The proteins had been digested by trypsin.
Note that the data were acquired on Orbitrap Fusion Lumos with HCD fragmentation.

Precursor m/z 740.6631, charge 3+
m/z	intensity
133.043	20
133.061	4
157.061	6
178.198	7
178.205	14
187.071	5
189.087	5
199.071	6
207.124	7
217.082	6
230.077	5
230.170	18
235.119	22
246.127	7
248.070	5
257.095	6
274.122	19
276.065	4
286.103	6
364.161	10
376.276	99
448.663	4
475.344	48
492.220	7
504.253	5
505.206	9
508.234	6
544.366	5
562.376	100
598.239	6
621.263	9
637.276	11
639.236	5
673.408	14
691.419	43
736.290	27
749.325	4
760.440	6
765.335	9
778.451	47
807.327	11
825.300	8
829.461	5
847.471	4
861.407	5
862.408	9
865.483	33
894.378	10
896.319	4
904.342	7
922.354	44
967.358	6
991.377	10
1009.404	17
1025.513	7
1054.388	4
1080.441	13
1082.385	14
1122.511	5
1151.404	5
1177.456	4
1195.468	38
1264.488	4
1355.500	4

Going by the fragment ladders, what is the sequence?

Precursor m/z 740.6631, charge 3+, neutral mass 2218.967 Da.

The y ions, taken from the C-terminus, build up from water plus a proton (19.018):
y1 376.276: +357.258 = K(+229.16)
y2 475.344: +99.068 = V
y3 562.376: +87.032 = S
y4 691.419: +129.043 = E
y5 778.451: +87.032 = S
y6 865.483: +87.032 = S
y7 1025.513: +160.030 = C(+57.02)
From the end of the y ladder to the whole peptide (MH+): 1194.46 = a stretch of undetermined residues

b ions in order from the N-terminus, measured from a proton (1.007):
b2 274.122: +273.115 = perhaps C(+57.02) + L/I, or S + W (order unknown)
b4 508.234: +234.112 = perhaps A + Y, or F + S, or H + P (order unknown)
b5 637.276: +129.042 = E
b6 765.335: +128.059 = Q
b7 894.378: +129.043 = E
b8 1009.404: +115.026 = D
b9 1080.441: +71.037 = A
b10 1195.468: +115.027 = D
b11 1355.500: +160.032 = C(+57.02)

So far the sequence reads [273.115][234.112]EQEDADC(+57.02)SSESVK(+229.16), with masses in place of the unread parts.

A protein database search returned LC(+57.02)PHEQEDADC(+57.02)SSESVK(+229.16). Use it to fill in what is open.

The gap of 273.115 is LC(+57.02), calculated 273.115.
The gap of 234.112 is PH, calculated 234.112.
The whole peptide comes to 2218.967 Da, against 2218.967 measured.

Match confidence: 99%
Matched peaks: y3 at 562.376, y1 at 376.276, y2 at 475.344, y5 at 778.451, y4 at 691.419, b10 at 1195.468, y6 at 865.483, int. PHEQED at 736.290, int. PH at 235.119, immonium C(cam) at 133.043, b2 at 274.122, intact tag at 230.170, b8 at 1009.404, y4-H2O at 673.408, b9 at 1080.441, b5 at 637.276, int. PHE at 364.161, b7 at 894.378, b6 at 765.335, b8²⁺ at 505.206, int. PHEQE at 621.263, int. PHEQ at 492.220, a2 at 246.127, int. PH-CO at 207.124, y7 at 1025.513, int. SE at 217.082, y5-H2O at 760.440, b4 at 508.234, int. SE-H2O at 199.071, b10²⁺ at 598.239, int. DA at 187.071, y7-H2O²⁺ at 504.253, y3-H2O at 544.366, int. C(+57.02)S at 248.070, int. SE-CO at 189.087, y6-H2O at 847.471, b10-H2O at 1177.456, int. DC(+57.02) at 276.065, b11 at 1355.500